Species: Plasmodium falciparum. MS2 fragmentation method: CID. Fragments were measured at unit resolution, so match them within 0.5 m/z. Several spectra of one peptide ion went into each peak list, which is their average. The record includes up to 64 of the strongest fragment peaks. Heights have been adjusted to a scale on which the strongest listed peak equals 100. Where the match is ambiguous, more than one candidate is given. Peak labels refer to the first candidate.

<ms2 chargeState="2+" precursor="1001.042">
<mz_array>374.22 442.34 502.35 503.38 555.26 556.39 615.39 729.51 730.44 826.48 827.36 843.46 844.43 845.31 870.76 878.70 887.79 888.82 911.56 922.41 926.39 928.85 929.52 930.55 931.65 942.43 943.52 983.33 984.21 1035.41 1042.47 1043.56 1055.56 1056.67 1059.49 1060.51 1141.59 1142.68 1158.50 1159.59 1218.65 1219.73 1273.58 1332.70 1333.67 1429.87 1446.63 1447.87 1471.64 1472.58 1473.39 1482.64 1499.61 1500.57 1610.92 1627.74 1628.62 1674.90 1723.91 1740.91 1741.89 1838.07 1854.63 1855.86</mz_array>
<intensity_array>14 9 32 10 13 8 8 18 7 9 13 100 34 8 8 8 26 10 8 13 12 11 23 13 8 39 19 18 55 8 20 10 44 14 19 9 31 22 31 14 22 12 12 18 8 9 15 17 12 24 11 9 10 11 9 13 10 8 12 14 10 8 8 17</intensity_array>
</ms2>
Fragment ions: y3 +LNK (374.22), y4 +Q (502.35), y5 +L (615.39), y6 +N (729.51), y7 +N (843.46), y8 +V (942.43), y9 +L (1055.56), y10 +Y (1218.65), y11 +N (1332.70), y12 +N (1446.63), y14 +DI (1674.90), b4 (442.34), b5 +I (555.26), b9 (1059.49), b10 +V (1158.50), b14 (1627.74), b15 +L (1740.91), y7-NH3 (826.48), y15-H2O++ (878.70), b9-NH3 (1042.47), b10-NH3 (1141.59), b13-NH3 (1482.64), b15-NH3 (1723.91), b16-NH3 (1838.07), y4 iso1 (503.38), y6 iso1 (730.44), y7 iso1 (844.43), y8 iso1 (943.52), b9-NH3 iso1 (1043.56), y9 iso1 (1056.67), b9 iso1 (1060.51), b10-NH3 iso1 (1142.68), b10 iso1 (1159.59), y10 iso1 (1219.73), y11 iso1 (1333.67), b14 iso1 (1628.62), b15 iso1 (1741.89)
Top candidate: NIVDINNYLVNNLQLNK 0.99
PTMs: none; Protein match: Protein PFC0760c (PFC0760c, O77384); Protein positions: 2354-2370; Organism: Plasmodium falciparum